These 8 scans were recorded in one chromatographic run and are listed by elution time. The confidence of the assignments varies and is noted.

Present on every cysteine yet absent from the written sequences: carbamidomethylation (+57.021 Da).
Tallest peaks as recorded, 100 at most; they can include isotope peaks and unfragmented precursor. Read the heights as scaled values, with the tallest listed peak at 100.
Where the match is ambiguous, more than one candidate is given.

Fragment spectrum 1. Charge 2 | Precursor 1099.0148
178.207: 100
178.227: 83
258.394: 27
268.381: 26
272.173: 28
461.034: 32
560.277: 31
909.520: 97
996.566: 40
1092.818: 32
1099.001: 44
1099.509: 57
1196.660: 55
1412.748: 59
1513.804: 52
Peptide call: DYTGCSTSESLSPVK[+114.0429]QAPR
Match probability: 90%
Formula: C90H145N27O35S; Organism: Homo sapiens; Residues the ladder does not order: D1-S6, S8-E9, S10-L11, P13-A17, P18-R19
Peak assignments: y(7) = 909.520, y(12) = 1412.748, y(10) = 1196.660, y(13) = 1513.804, y(8) = 996.566, y(2) = 272.173

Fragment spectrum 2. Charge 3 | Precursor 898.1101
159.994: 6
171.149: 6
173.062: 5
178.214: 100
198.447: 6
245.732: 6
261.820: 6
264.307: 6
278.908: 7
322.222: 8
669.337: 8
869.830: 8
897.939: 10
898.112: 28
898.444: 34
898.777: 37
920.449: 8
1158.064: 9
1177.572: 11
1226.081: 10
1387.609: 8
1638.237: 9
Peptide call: K[+114.0429]PYQLIAQDNETEKPIDSETKM
Match probability: 50%
Peak assignments: parent+++ 2nd isotope = 898.777, parent+++ isotope = 898.444, parent+++ = 898.112, y(10) = 1177.572, y(8) = 920.449

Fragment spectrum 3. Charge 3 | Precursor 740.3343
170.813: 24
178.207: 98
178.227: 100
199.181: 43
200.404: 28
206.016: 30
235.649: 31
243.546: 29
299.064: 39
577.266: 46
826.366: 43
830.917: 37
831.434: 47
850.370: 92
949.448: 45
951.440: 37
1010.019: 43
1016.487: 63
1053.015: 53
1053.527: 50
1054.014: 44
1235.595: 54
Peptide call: QYYLGDK[+114.0429]CQVCLESEGR
Match probability: 90%
Formula: C92H143N27O33S2; Organism: Homo sapiens; Residues the ladder does not order: Q1-L4, G5-Q9, C11-L12, E13-R17
Peak assignments: y(7) = 850.370, y(5) = 577.266, y(8) = 949.448, y(13)++ = 826.366

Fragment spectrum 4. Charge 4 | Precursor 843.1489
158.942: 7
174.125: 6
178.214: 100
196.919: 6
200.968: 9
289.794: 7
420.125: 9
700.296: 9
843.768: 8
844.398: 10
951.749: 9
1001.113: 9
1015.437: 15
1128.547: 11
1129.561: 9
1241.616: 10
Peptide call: EK[+114.0429]LGTPDEQLEMANCQAVILSVEDDTGHR
Match probability: 60%
Peak assignments: y(9) = 1015.437, y(10) = 1128.547, y(11) = 1241.616, y(6) = 700.296

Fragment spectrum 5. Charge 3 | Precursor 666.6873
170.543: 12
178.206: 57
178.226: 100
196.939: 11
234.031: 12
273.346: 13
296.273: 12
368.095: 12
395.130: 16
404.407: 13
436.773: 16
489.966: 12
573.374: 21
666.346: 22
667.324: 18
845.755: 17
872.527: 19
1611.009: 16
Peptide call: ETFQVLNMYGK[+114.0429]VVTVR
Match probability: 60%
Peak assignments: y(5) = 573.374, y(7) = 872.527, y(7)++ = 436.773

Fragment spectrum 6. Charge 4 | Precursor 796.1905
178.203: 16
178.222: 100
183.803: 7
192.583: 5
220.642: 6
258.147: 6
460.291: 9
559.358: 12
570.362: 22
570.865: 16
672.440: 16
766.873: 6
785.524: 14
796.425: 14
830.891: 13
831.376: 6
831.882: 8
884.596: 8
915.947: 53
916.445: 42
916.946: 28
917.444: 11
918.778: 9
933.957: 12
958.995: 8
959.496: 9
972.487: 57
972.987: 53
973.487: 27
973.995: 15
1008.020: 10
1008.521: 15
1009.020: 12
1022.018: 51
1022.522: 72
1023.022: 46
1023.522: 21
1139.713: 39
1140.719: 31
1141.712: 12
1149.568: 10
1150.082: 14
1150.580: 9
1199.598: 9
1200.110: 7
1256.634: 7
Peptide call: RAFSEADMERPLQELGLVPSAVLIVAK[+114.0429]K
Match probability: 85%
Formula: C141H237N39O42S; Organism: Homo sapiens; Residues the ladder does not order: R1-E14, L15-G16, P19-A21, A26-K28
Peak assignments: b(18)++ isotope = 1022.522, b(17)++ = 972.487, b(17)++ isotope = 972.987, b(16)++ = 915.947, b(18)++ = 1022.018, b(18)++ 2nd isotope = 1023.022, b(16)++ isotope = 916.445, y(10) = 1139.713, y(10) isotope = 1140.719, b(16)++ 2nd isotope = 916.946, b(17)++ 2nd isotope = 973.487, y(10)++ = 570.362, b(18)++ 3rd isotope = 1023.522, y(10)++ isotope = 570.865, y(5) = 672.440, b(17)++ 3rd isotope = 973.995, y(6) = 785.524, b(14)++ = 830.891, y(4) = 559.358, b(16)++ 3rd isotope = 917.444, b(21)++ = 1149.568, y(3) = 460.291, y(7) = 884.596, internal SAV = 258.147

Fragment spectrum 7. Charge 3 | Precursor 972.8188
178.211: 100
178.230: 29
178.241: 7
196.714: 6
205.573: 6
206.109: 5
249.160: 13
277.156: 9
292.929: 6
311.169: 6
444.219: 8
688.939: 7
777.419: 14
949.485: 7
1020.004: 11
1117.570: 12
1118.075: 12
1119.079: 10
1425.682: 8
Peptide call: YIMAGFPVCPK[+114.0429]LSLEFGDPASSLFR
Match probability: 60%
Peak assignments: y(7) = 777.419, a(2) = 249.160, y(19)++ isotope = 1118.075, y(19)++ = 1117.570, b(2) = 277.156, y(13) = 1425.682, y(9) = 949.485

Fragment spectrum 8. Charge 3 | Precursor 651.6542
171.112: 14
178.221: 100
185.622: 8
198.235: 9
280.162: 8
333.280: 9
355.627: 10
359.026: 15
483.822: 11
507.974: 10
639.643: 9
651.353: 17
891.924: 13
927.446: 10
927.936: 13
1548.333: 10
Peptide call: VAACELLHSM[+15.9949]VMFMLGK
Match probability: 20%
Competing matches: VAACELLHSMVMFM[+15.9949]LGK, probability 20%; VAACELLHSMVM[+15.9949]FMLGK, probability 20%
The doubt is over which residue is modified.
Peak assignments (top candidate): b(2) = 171.112, y(15)++ = 891.924, y(16)++ = 927.446

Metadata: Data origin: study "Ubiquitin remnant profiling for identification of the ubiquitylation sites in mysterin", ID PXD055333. Source species: Homo sapiens. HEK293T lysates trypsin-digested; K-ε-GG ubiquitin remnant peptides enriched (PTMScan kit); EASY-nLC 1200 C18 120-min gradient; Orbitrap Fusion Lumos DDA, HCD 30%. Sample details: strain: HEK293T; material: cells; extract: K-ε-GG ubiquitin remnant peptide enrichment. The peptides come from proteins digested with trypsin. Instrument: Orbitrap Fusion Lumos; fragmentation: HCD.